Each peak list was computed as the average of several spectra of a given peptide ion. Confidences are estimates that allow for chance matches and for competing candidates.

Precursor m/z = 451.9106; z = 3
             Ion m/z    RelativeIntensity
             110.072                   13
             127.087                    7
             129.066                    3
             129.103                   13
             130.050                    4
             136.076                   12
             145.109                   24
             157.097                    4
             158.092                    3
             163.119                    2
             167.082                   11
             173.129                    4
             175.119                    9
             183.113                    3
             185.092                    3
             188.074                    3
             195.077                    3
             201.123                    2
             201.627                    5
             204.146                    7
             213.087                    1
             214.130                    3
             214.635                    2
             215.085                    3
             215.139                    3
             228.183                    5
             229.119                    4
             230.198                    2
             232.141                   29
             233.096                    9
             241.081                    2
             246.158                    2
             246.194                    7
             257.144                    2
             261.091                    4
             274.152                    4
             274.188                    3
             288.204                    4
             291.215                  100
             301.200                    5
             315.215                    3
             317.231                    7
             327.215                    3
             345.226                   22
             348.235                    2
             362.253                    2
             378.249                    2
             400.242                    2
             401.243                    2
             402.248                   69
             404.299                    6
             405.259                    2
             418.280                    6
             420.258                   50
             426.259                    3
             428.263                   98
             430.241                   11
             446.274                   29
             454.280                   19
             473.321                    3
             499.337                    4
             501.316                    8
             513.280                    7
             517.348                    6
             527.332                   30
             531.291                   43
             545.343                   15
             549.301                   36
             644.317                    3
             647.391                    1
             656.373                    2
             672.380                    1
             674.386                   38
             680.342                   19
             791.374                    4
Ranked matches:
* (itraq4)-SITVEMEEK(itraq4) (firm, 99%)
Modified residues: an iTRAQ 4-plex tag on the N-terminus and an iTRAQ 4-plex tag on K9; Calculated mass: 1352.7101 Da; Explained intensity: 76%; Bonds covered: 8 of 8; Residues whose order the peaks leave open: none
Annotation: 291.22 y1 | 420.26 y2 | 549.30 y3 | 680.34 y4 | 232.14 b1 | 345.23 b2 | 446.27 b3 | 545.34 b4 | 674.39 b5 | 274.19 y1-NH3 | 402.25 y2-H2O | 201.63 y2-H2O(2+) | 531.29 y3-H2O | 791.37 y5-H2O | 327.22 b2-H2O | 428.26 b3-H2O | 527.33 b4-H2O | 656.37 b5-H2O | 204.15 a1 | 317.23 a2 | 418.28 a3 | 517.35 a4 | 173.13 internal TV-CO | 183.11 internal TV-H2O | 201.12 internal TV | 215.14 internal IT | 229.12 internal VE | 233.10 internal EM-CO | 261.09 internal EM | 145.11 intact tag

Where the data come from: Species of origin: Plasmodium falciparum. Method used for fragmentation: HCD.